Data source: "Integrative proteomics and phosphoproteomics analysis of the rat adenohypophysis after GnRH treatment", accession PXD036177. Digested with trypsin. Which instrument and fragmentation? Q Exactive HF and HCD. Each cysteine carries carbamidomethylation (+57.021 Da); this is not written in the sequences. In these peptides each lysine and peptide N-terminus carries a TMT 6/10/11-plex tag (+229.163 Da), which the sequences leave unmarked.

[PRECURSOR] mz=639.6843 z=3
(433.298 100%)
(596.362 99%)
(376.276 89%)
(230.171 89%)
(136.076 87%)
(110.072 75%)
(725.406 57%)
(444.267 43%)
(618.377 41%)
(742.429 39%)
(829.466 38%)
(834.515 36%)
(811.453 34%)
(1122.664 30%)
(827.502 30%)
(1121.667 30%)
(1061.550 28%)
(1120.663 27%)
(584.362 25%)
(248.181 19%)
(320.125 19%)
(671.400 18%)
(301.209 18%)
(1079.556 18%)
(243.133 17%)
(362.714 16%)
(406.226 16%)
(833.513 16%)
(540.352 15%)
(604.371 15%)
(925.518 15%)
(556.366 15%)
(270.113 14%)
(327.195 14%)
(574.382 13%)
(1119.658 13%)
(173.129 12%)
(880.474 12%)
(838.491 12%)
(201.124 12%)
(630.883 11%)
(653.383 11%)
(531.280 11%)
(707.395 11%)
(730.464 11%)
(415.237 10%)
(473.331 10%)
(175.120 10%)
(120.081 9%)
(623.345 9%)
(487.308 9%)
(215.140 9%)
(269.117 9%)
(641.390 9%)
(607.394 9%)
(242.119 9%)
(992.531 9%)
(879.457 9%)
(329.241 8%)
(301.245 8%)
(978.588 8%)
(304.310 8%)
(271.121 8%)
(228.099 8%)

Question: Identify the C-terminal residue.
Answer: Lysine [K].

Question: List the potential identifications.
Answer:
1. GPTVSASYSLEYGK (0.99)

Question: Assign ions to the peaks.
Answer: imm Y 136.076, internal-TV-CO 173.129, internal-TV 201.124, internal-LE-CO 215.140, tag ion 230.171, internal-LE 243.133, y_1 376.276, y_2 433.298, a_4 556.366, b_4 584.362, y_3 596.362, b_5-H2O 653.383, b_5 671.400, y_4-H2O 707.395, y_4 725.406, b_6 742.429, b_7-H2O 811.453, b_7 829.466, y_5 838.491, y_6 925.518, b_8 992.531, b_9-H2O 1061.550, b_9 1079.556

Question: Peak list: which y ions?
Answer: y1, y2, y3, y4, y5 and y6.